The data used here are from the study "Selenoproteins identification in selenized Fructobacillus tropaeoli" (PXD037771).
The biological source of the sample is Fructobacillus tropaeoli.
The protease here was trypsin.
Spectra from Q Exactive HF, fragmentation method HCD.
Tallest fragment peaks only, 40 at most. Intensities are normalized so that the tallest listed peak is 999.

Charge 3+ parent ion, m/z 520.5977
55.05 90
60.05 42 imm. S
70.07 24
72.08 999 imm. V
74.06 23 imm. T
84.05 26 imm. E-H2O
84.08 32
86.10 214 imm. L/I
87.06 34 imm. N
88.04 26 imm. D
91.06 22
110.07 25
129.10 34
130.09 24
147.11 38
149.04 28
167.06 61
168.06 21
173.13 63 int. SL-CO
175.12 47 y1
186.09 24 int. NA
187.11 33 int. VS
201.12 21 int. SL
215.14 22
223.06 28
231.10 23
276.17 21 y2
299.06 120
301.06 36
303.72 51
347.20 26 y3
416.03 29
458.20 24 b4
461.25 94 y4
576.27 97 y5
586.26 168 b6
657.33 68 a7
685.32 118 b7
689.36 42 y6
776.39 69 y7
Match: RGDEAGVVSLDNATR, very high, 99%
PTMs: none; Elemental formula: C62H106N22O25; Calculated monoisotopic mass: 1558.7699 Da; Intensity explained: 76%; From protein: 3-carboxymuconate cyclase (FTRO_0021720, A0A3F3GY08); Residues: 60-74; Observed mass: 1558.771 Da